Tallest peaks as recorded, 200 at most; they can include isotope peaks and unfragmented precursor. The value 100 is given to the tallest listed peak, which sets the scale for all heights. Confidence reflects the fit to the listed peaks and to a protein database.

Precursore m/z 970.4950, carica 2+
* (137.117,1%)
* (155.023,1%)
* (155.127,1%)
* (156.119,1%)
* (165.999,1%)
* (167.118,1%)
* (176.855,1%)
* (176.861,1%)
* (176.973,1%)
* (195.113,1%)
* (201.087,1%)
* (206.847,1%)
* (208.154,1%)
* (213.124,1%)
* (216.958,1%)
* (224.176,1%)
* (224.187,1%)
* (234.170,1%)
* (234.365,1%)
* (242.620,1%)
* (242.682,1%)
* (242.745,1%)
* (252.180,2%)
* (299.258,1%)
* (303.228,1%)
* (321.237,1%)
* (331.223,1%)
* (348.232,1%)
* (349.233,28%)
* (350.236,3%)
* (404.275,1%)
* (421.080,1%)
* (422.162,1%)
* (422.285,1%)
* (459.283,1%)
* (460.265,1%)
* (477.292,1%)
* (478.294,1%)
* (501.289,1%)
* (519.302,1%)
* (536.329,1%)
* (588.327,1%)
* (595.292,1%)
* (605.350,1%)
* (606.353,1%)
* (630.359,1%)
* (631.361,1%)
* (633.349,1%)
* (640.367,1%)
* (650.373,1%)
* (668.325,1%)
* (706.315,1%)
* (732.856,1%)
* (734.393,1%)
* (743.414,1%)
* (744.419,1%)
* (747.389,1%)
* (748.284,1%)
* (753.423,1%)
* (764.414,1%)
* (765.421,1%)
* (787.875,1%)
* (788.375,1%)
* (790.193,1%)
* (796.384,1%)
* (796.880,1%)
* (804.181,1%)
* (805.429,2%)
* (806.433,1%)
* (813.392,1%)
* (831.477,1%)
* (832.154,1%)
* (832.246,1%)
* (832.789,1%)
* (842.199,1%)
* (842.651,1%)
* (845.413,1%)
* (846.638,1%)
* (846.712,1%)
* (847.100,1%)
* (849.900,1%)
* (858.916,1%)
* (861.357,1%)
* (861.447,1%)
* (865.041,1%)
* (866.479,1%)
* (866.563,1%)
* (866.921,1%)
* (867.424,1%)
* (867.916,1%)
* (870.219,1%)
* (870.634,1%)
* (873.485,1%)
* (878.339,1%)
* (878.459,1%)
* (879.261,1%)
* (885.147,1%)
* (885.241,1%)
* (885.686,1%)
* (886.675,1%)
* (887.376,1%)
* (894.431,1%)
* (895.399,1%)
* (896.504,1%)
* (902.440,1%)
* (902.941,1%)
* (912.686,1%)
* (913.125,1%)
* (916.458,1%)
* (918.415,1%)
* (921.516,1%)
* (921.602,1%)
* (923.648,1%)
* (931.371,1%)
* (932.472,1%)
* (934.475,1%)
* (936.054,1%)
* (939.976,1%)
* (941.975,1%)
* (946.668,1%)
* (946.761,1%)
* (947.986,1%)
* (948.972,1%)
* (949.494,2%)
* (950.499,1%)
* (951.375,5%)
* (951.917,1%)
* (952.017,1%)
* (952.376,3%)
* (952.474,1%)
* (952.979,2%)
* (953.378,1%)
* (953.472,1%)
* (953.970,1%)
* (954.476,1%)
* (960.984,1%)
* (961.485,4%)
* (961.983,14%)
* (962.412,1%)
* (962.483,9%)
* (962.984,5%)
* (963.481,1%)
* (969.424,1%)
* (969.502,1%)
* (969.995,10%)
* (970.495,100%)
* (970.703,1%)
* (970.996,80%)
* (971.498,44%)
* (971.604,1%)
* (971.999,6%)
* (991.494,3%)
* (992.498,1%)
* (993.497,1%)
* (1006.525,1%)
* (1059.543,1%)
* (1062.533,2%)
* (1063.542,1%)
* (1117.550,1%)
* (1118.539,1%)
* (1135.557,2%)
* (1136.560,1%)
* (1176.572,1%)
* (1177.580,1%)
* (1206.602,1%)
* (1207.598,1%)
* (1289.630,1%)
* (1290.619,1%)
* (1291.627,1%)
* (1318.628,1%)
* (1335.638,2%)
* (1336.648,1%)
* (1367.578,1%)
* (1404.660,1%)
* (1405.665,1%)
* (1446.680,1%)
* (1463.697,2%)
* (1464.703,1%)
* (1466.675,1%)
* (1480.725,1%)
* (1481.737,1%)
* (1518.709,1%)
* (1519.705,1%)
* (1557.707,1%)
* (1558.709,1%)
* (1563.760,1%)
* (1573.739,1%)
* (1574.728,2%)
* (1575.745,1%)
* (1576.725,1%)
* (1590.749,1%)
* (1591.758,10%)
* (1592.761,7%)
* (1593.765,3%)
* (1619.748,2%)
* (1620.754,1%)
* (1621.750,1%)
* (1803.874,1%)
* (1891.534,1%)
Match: K[Label:13C(6)15N(2)]ALTNNNNAGEAEQQPPK[Label:13C(6)15N(2)]
Chance of being right: 0.99
Modified residues: a heavy SILAC label on K1 and a heavy SILAC label on K18
Elemental formula: C67[13C]12H130N22[15N]4O30
Explained intensity: 84%
Backbone bonds with an ion: 17 of 17
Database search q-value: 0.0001
Species: Drosophila melanogaster
Measured neutral mass: 1938.975 Da
Order not shown by the fragments: none
Identified fragments: 970.495 is precursor²⁺, 970.996 is precursor²⁺+i, 971.498 is precursor²⁺+2i, 349.233 is y3, 961.983 is precursor-NH3²⁺, 1591.758 is b15, 962.483 is precursor-NH3²⁺+i, 1592.761 is b15+i, 971.999 is precursor²⁺+3i, 962.984 is precursor-NH3²⁺+2i, 961.485 is precursor-H2O²⁺, 991.494 is y9, 1593.765 is b15+2i, 350.236 is y3+i, 1574.728 is b15-NH3, 252.180 is y2, 805.429 is y7, 1062.533 is y10, 1463.697 is b14, 1335.638 is b13, 949.494 is b9, 1619.748 is y15, 1135.557 is b11, 331.223 is y3-H2O, 477.292 is y4, 605.350 is y5, 321.237 is b3, 734.393 is y6, 1176.572 is y11, 1518.709 is y14, 1404.660 is y13, 934.475 is y8, 460.265 is y4-NH3, 1620.754 is y15+i, 1464.703 is b14+i, 796.384 is b15²⁺, 422.285 is b4, 155.127 is y1, 1405.665 is y13+i, 1519.705 is y14+i, 404.275 is b4-H2O, 1291.627 is y12+i, 902.440 is y17²⁺, 137.117 is y1-H2O, 1206.602 is b12, 764.414 is b7, 806.433 is y7+i, 963.481 is precursor-NH3²⁺+3i, 867.424 is y16²⁺+i, 992.498 is y9+i, 1290.619 is y12, 519.302 is b5-NH3, 1573.739 is b15-H2O, 1136.560 is b11+i, 866.921 is y16²⁺, 878.459 is b8, 902.941 is y17²⁺+i, 1336.648 is b13+i, 787.875 is b15-NH3²⁺, 459.283 is y4-H2O, 796.880 is b15²⁺+i, 1063.542 is y10+i, 588.327 is y5-NH3, 1207.598 is b12+i, 234.170 is y2-H2O, 595.292 is b12-NH3²⁺, 950.499 is b9+i, 932.472 is b9-NH3, 1446.680 is b14-NH3, 1177.580 is y11+i, 650.373 is b6, 1563.760 is a15, 633.349 is b6-NH3, 993.497 is y9+2i, 303.228 is b3-H2O, 606.353 is y5+i, 916.458 is y8-H2O, 1803.874 is y17, 747.389 is b7-NH3, 1006.525 is b10, 1118.539 is b11-NH3, 208.154 is b2, 668.325 is b13²⁺, 1621.750 is y15+2i, 1117.550 is b11-H2O, 195.113 is int(PP), 536.329 is b5, 765.421 is b7+i, 478.294 is y4+i, 788.375 is b15-NH3²⁺+i, 201.087 is int(EA), 167.118 is int(PP-CO)

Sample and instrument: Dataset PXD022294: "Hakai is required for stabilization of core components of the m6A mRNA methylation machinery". Sample source (organism): Drosophila melanogaster. Recorded for this sample: strain: S2R+; material: cells; silac mix: Hakai knockdown (heavy) vs lacZ control knockdown (light), forward. Enzymatic digestion was performed using trypsin. For these measurements the instrument was Q Exactive Plus and fragmentation was done by HCD.